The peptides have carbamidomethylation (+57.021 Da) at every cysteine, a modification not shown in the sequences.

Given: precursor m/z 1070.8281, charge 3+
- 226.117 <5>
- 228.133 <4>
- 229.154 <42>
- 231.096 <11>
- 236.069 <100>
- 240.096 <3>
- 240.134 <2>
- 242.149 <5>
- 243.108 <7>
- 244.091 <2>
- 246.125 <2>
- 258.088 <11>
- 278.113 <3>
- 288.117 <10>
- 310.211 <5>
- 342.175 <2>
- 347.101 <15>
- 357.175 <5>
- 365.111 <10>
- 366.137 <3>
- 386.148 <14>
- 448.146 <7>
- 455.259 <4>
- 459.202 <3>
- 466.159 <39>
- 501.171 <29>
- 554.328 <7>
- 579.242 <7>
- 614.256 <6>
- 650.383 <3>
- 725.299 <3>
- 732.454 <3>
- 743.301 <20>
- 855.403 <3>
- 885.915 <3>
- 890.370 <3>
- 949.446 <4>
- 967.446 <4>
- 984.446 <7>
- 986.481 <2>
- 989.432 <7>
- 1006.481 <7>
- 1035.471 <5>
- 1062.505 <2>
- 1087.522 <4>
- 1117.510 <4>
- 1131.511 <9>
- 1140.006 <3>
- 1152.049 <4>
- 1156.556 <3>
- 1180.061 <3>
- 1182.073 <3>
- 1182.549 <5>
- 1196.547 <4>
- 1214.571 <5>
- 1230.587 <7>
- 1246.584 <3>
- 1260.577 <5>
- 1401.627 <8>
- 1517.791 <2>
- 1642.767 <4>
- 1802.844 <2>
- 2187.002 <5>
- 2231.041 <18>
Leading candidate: AGLPCQDLEFVQFHPTGIYGAGCLITEGC
Confidence: 98%
Elemental formula: C141H212N36O44S3; Calculated monoisotopic mass: 3209.4620 Da; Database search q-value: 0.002; Protein match: Succinate dehydrogenase [ubiquinone] flavoprotein subunit, mitochondrial (Sdha, Q8K2B3); Protein positions: 283-311; Precursor neutral mass: 3209.462 Da; Specificity: one end was not made by the enzyme
Fragment assignments: internal-VQ at 228.13, internal-TE at 231.10, y2 at 236.07, b3 at 242.15, internal-QD at 244.09, internal-PC at 258.09, internal-TEG at 288.12, y3-H2O at 347.10, internal-QDL at 357.18, y3 at 365.11, internal-PCQ at 386.15, y4-H2O at 448.15, y4 at 466.16, internal-PCQD at 501.17, y5 at 579.24, internal-PCQDL at 614.26, b7-NH3 at 725.30, internal-PCQDLE at 743.30, b8 at 855.40, b17²⁺ at 949.45, b9 at 984.45, b19²⁺ at 1087.52, b10 at 1131.51, b22²⁺ at 1180.06, b11 at 1230.59, b14 at 1642.77, b20 at 2231.04

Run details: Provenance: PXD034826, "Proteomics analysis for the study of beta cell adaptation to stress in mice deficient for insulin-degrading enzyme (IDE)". The sample was prepared from Mus musculus. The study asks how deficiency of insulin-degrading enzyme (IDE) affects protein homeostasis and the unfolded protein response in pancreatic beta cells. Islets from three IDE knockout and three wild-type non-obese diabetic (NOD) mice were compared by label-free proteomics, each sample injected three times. The sample: strain: NOD; material: pancreatic islets. Protease used: trypsin. MS instrument: timsTOF. The software merged each recognised isotope cluster into one peak at charge 1.